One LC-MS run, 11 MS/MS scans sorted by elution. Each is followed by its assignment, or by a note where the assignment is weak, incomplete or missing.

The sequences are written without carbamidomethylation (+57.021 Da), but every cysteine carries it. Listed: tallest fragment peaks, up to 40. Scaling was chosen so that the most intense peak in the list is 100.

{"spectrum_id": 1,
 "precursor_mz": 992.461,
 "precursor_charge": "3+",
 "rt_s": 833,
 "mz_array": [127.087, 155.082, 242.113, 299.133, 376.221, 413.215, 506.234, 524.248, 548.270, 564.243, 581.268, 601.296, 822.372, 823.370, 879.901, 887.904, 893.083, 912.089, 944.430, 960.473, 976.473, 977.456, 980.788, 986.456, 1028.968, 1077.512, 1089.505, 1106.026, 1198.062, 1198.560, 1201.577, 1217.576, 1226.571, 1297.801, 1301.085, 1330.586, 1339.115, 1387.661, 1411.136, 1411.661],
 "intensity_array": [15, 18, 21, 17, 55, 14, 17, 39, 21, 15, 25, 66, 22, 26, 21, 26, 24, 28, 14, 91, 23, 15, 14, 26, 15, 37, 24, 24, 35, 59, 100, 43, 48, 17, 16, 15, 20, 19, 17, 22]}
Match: GPSGPQGPSGPP[Oxidation]GP[Oxidation]KGNSGEP[Oxidation]GAP[Oxidation]GNKGDTGAK
Est. probability: 0.65
Alternatives: GPSGPQGPSGP[Oxidation]P[Oxidation]GPKGNSGEP[Oxidation]GAP[Oxidation]GNKGDTGAK [0.05]
Explained peaks (best match):
1201.58	y13
960.47	y10
601.30	y13 2+
1198.56	y26 2+ iso1
376.22	y4
1226.57	y27 2+
1217.58	y27-H2O 2+
524.25	b6
1077.51	y23 2+
1198.06	y26 2+
912.09	y30 3+
986.46	precursor-H2O 3+
887.90	b20 2+
823.37	b19 2+
581.27	b7
1106.03	y24 2+
1089.51	b13
822.37	b10
548.27	y6
242.11	b3
1339.12	y29 2+
1387.66	b16
155.08	b2
1411.14	y31 2+
506.23	b6-H2O
299.13	b4
564.24	b7-NH3
1028.97	y22 2+
127.09	a2
944.43	b21 2+
413.22	internal P[Oxidation]KGN

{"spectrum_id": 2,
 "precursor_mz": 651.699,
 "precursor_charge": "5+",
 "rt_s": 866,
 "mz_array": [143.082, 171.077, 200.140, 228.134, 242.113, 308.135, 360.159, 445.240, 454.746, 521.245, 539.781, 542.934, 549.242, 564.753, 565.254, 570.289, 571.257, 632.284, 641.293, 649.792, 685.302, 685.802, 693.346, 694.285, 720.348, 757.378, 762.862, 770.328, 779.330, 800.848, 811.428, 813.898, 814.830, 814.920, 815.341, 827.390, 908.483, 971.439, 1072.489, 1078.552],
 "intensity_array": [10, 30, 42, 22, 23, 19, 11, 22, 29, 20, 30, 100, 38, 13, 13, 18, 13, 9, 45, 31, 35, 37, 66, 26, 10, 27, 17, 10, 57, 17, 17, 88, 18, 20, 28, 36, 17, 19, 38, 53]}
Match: DGSP[Oxidation]GGKGDRGENGSP[Oxidation]GAP[Oxidation]GAP[Oxidation]GHP[Oxidation]GPP[Oxidation]GPVGPSGK
Est. probability: 0.35
Explained peaks:
542.93	y18 3+
813.90	y18 2+
693.35	y15 2+
779.33	b17 2+
1078.55	y12
549.24	internal P[Oxidation]GAP[Oxidation]GH
171.08	internal P[Oxidation]G
539.78	y12 2+
454.75	y10 2+
757.38	y17 2+
242.11	internal P[Oxidation]GA
445.24	y5
308.14	b7 2+
908.48	y10
811.43	y9
565.25	b12 2+
770.33	b17-H2O 2+
720.35	y16-NH3 2+
143.08	internal P[Oxidation]G-CO

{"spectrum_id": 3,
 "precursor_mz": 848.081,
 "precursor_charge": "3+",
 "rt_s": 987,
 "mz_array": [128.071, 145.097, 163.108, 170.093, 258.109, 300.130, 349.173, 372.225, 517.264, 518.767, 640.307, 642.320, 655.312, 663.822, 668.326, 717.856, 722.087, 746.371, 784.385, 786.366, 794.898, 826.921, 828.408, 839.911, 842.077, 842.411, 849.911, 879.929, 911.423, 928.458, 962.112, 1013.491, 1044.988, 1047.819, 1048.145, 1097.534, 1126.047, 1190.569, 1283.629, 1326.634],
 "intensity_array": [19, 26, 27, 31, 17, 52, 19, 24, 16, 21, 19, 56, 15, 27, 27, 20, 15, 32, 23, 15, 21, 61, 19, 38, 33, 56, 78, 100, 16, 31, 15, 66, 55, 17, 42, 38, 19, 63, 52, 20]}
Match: unknown

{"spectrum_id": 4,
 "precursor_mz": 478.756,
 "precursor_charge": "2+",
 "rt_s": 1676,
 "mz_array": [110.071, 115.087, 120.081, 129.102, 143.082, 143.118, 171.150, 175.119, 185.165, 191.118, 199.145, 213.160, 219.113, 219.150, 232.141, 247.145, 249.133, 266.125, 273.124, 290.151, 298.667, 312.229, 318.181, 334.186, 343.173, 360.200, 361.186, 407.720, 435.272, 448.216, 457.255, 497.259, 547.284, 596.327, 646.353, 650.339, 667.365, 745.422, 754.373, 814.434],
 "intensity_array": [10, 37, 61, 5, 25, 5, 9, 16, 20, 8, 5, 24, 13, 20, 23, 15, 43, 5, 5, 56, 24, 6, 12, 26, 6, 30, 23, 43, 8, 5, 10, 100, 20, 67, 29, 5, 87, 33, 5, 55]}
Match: [Carbamyl]-VFAVHQGR
Est. probability: 0.85
PTMs: carbamylation on the N-terminus
Calculated monoisotopic mass: 955.4988 Da
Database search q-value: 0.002
Protein's organism: Mus musculus
Explained peaks:
497.26	y4
667.37	y6
596.33	y5
120.08	immonium F
290.15	b2
814.43	y7
407.72	y7 2+
249.13	y4 2+
115.09	a1
360.20	y3
334.19	y6 2+
143.08	b1
298.67	y5 2+
232.14	y2
361.19	b3
175.12	y1
219.11	internal FA
318.18	internal FAV
110.07	immonium H
191.12	internal FA-CO
266.13	internal HQ
650.34	y6-NH3

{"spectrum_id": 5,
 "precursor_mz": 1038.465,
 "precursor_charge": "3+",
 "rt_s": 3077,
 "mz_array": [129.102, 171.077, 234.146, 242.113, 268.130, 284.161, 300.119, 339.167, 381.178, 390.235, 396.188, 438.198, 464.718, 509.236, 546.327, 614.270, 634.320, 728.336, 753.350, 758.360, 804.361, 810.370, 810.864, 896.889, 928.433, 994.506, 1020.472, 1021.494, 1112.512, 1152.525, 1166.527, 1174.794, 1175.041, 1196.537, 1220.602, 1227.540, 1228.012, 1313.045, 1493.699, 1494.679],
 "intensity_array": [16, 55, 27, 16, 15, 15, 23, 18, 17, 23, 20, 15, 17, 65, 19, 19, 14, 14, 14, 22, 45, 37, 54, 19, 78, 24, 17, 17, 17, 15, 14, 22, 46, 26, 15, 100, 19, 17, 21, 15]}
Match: SGN[Deamidated]CYLDIRPRGDN[Deamidated]GDTACSNEIGVGVSK
Est. probability: 0.80
Explained peaks:
810.86	b14 2+
234.15	y2
390.24	y4
1493.70	y15
546.33	y6
1228.01	b22 2+
896.89	b16 2+
1313.05	b24 2+
129.10	y1-H2O
1220.60	y12
753.35	b13 2+

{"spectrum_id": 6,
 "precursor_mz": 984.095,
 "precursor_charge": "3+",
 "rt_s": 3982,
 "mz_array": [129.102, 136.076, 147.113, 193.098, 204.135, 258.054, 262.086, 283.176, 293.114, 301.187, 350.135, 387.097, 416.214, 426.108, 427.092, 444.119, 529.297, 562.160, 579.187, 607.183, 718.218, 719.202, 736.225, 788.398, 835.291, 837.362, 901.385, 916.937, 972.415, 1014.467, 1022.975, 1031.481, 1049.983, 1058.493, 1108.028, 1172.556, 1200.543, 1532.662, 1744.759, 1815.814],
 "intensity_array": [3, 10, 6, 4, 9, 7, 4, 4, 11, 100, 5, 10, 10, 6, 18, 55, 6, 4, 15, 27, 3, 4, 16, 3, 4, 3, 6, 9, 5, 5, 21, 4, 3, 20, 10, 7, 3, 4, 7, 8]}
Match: CN[Ammonia-loss]EGYEVAPDGRTCVDINECVLDPGK
Est. probability: 0.75
Explained peaks:
301.19	y3
444.12	b4
607.18	b5
1022.98	y18 2+
1058.49	y19 2+
427.09	b4-NH3
736.23	b6
579.19	a5
293.11	internal YE
1108.03	y20 2+
136.08	immonium Y
387.10	b3
416.21	y4
916.94	y16 2+
204.14	y2
1172.56	y21 2+
258.05	b2
529.30	y5
426.11	b4-H2O
147.11	y1
350.14	internal EGY
719.20	b6-NH3
1031.48	y9
262.09	internal TC
835.29	b7
283.18	y3-H2O
788.40	y7
129.10	y1-H2O
718.22	b6-H2O
1049.98	y19-NH3 2+

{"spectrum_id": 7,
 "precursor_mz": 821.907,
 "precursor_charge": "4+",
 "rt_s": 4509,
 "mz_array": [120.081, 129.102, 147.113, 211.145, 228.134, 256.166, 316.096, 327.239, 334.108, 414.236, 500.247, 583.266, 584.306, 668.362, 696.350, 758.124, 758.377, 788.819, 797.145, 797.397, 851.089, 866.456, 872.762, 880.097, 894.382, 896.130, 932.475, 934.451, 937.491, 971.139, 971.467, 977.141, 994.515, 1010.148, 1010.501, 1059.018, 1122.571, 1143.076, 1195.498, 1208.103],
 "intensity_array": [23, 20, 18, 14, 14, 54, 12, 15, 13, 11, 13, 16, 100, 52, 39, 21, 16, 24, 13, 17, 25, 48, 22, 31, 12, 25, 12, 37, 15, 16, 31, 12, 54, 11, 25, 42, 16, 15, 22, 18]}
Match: VGVVQYSHEGTFEAIRLDDERVN[Deamidated]SLSSFK with an M+1 precursor
Est. probability: 0.85
Alternatives: VGVVQ[Deamidated]YSHEGTFEAIRLDDERVN[Deamidated]SLSSFK [0.05]
PTMs: deamidation on N23
Calculated monoisotopic mass: 3282.6157 Da
Protein's organism: Mus musculus
Explained peaks (best match):
584.31	y10 2+
256.17	b3
668.36	y6
1059.02	b19 2+
934.45	y24 3+
880.10	y23 3+
851.09	y22 3+
120.08	immonium F
872.76	b23 3+
129.10	a2
147.11	y1
1143.08	y20 2+
228.13	internal VQ
500.25	b9 2+
977.14	y25 3+

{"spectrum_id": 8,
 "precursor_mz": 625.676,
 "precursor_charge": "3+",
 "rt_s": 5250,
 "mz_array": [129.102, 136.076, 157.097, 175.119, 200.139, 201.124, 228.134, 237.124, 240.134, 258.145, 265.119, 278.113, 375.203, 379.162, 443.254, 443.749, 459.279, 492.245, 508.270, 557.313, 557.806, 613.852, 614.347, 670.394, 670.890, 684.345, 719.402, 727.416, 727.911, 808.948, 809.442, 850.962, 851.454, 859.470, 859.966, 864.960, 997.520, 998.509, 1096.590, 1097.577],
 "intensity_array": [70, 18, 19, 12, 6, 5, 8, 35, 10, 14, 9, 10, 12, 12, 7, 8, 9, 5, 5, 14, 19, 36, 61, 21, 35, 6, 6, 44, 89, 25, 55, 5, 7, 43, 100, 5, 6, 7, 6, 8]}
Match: GVTYNIIVEALQN[Deamidated]QRR
Est. probability: 0.70
Alternatives: GVTYNIIVEALQ[Deamidated]NQRR [0.20]; GVTYNIIVEALQNQ[Deamidated]RR [0.05]
Protein's organism: Mus musculus
Explained peaks (best match):
859.97	y14 2+
727.91	y12 2+
129.10	a2
614.35	y10 2+
809.44	y13 2+
670.89	y11 2+
237.12	internal TY-CO
157.10	b2
557.81	y9 2+
136.08	immonium Y
258.15	b3
379.16	internal TYN
175.12	y1
278.11	internal YN
240.13	b3-H2O
265.12	internal TY
459.28	y3
228.13	internal NI
443.75	y7 2+
1097.58	y9-NH3
851.45	y14-NH3 2+
998.51	y8-NH3
719.40	y12-NH3 2+
200.14	internal NI-CO
997.52	y8-H2O
1096.59	y9-H2O
850.96	b15 2+
492.25	internal TYNI
201.12	internal VT
508.27	y8 2+

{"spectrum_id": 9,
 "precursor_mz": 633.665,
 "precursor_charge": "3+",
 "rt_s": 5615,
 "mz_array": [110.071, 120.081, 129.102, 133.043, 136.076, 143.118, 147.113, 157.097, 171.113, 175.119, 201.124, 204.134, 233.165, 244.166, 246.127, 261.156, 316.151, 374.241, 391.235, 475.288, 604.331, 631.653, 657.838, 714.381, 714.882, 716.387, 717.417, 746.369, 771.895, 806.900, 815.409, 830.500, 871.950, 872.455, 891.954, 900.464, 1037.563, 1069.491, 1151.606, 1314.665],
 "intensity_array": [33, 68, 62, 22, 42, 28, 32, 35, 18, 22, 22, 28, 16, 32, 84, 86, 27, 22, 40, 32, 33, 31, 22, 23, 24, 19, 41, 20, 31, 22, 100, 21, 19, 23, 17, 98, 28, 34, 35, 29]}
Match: none found

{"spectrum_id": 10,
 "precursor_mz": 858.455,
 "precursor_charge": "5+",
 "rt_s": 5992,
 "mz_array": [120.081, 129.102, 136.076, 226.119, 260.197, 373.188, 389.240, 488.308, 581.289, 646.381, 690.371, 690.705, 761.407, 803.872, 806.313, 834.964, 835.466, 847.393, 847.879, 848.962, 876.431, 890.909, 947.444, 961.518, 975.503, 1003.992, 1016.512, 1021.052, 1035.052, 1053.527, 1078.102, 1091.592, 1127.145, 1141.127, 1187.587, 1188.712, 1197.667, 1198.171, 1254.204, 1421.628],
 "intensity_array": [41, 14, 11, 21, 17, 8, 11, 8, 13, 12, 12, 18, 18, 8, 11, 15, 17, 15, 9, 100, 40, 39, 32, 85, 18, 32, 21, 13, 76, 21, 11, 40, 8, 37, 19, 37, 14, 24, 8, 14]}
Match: NIFQRPLGSRIEEGVPQFLVLISSGKSDDEVDDSAVELK with an M+1 precursor
Est. probability: 0.90
PTMs: none
Calculated monoisotopic mass: 4286.2070 Da
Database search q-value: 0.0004
Protein's organism: Mus musculus
Explained peaks:
848.96	b15 2+
961.52	b17 2+
1035.05	b18 2+
120.08	immonium F
876.43	y8
1091.59	b19 2+
890.91	y17 2+
1141.13	b20 2+
1003.99	y19 2+
947.44	y18 2+
1198.17	b21 2+ iso1
1053.53	y20 2+
226.12	internal PQ
975.50	y9
690.71	b18 3+ iso1
761.41	y7
260.20	y2
847.39	y16 2+
1197.67	b21 2+
129.10	y1-H2O
1421.63	y13
690.37	b18 3+
646.38	y6
389.24	y3
373.19	internal PQF
1254.20	b22 2+
488.31	y4
803.87	y15 2+

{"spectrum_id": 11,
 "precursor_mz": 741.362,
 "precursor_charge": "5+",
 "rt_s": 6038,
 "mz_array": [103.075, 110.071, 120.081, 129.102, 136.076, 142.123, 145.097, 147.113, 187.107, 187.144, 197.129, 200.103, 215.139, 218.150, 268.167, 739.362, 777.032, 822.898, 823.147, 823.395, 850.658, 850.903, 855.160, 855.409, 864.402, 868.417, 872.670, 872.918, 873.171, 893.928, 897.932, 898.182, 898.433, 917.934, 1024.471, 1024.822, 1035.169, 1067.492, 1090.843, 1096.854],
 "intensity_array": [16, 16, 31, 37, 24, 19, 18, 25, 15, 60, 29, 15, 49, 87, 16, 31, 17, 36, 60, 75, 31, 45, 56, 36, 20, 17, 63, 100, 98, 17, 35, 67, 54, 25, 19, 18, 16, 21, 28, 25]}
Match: ITAQGQYELRVDLQDHGESAYAVYDRFSVGDAK with an M+1 precursor
Est. probability: 0.50
Explained peaks:
218.15	y2
187.14	a2
215.14	b2
129.10	y1-H2O
120.08	immonium F
197.13	b2-H2O
147.11	y1
1096.85	y29 3+
917.93	y17 2+
136.08	immonium Y
268.17	b3-H2O
110.07	immonium H
1035.17	y27 3+

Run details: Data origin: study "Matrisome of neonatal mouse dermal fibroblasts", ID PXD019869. Taxon: Mus musculus. enzyme=trypsin. Spectra from LTQ Orbitrap Velos.